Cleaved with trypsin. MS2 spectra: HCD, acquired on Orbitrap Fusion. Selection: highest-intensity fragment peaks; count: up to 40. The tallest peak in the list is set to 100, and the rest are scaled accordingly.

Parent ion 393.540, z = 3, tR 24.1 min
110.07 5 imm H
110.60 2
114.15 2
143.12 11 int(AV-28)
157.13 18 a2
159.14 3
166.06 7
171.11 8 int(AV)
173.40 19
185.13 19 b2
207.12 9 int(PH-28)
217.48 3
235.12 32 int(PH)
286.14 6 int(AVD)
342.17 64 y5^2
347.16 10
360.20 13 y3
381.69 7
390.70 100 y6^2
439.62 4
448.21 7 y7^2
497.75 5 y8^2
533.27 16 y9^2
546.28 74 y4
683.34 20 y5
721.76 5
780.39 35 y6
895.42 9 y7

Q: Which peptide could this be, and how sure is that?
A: IAVDPHWQGR
Confidence: near certain, 99%
Other candidates: none

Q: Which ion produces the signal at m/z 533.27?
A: You are looking at y9^2 at m/z 533.27, which corresponds to the last 9 residues (AVDPHWQGR), charge 2+.

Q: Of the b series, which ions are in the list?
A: b2.

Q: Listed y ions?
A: y3, y4, y5, y6, y7, y8 and y9.